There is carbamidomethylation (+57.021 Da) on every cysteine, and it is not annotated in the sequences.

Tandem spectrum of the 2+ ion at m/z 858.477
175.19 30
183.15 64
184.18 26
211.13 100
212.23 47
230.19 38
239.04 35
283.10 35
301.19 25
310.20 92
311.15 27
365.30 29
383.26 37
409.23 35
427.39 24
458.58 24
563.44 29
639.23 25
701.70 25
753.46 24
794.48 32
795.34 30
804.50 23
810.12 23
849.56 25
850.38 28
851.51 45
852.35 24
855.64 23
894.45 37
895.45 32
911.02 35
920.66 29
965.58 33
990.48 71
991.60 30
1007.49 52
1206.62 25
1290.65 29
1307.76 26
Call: PLVVTAQPGSGPPRPSR
Posterior probability: 0.99
Other contenders: none
Modifications: none
Chemical formula: C75H126N24O22
Calculated mass: 1714.9479 Da
Backbone bonds with an ion: 8 of 16
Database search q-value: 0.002
Source protein: Monocarboxylate transporter 4 (SLC16A3, O15427)
Organism: Homo sapiens
Observed mass: 1714.939 Da
Stretches of unproven order: A6-Q7, P8-G9, S10-S16
Fragment annotation: [(211.13, "b2+"), (310.20, "b3+"), (990.48, "b11-NH3+ or y10-NH3+"), (183.15, "a2+"), (1007.49, "y10+"), (409.23, "b4+"), (175.19, "y1+"), (1290.65, "y13-NH3+"), (563.44, "b6-H2O+"), (1307.76, "y13+"), (1206.62, "y12+"), (849.56, "precursor-H2O++"), (753.46, "y15++"), (427.39, "y8++"), (810.12, "y16++")]

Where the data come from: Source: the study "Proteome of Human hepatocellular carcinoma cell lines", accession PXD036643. Sample: Homo sapiens. Experimental condition: run type: fraction series; strain: HCCLM3; material: cultured cells; health: hepatocellular carcinoma; medium: DMEM with 10% fetal bovine serum; extract: whole-cell lysate tryptic peptides, high-pH reversed-phase fractionated; fraction: 6. The protein sample was treated with trypsin for digestion. The instrument was Q Exactive HF, and the fragmentation method was HCD. Expect fragment mass errors of up to 0.5 m/z.